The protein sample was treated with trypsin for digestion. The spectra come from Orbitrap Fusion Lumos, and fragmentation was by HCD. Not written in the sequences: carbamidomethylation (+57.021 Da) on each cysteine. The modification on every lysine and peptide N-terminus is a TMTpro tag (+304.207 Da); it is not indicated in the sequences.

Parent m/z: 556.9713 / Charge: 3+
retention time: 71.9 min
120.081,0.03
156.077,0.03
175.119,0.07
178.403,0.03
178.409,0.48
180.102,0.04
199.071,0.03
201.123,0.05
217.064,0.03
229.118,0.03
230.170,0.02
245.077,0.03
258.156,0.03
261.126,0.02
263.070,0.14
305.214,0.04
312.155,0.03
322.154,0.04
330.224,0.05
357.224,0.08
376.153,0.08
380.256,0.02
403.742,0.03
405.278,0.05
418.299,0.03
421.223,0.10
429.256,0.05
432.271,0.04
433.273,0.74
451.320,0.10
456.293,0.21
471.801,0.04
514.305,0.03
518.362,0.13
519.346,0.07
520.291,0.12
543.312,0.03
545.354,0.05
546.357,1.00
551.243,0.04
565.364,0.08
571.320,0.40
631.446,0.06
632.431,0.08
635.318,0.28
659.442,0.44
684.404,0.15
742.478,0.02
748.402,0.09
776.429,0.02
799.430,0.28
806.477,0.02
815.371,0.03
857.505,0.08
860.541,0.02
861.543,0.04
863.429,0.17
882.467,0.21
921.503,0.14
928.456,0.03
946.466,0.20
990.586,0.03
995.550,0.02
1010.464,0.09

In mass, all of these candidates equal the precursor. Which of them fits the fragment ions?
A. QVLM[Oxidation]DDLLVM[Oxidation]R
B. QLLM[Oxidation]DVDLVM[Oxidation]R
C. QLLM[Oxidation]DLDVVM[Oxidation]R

The peptide is QLLM[Oxidation]DLDVVM[Oxidation]R (C).

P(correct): 0.99
Matched peaks:
175.119	y1
201.123	int. DL-CO
229.118	int. DL
258.156	y2-CH4SO
261.126	int. LM[Oxidation]
263.070	int. M[Oxidation]D
305.214	tag ion
322.154	y2
357.224	y3-CH4SO
376.153	int. LM[Oxidation]D
405.278	a1
421.223	y3
433.273	b1
456.293	y4-CH4SO
518.362	a2
520.291	y4
546.357	b2
571.320	y5-CH4SO
631.446	a3
635.318	y5
659.442	b3
684.404	y6-CH4SO
742.478	b4-CH4SO
748.402	y6
799.430	y7-CH4SO
806.477	b4
857.505	b5-CH4SO
863.429	y7
921.503	b5
946.466	y8-CH4SO
1010.464	y8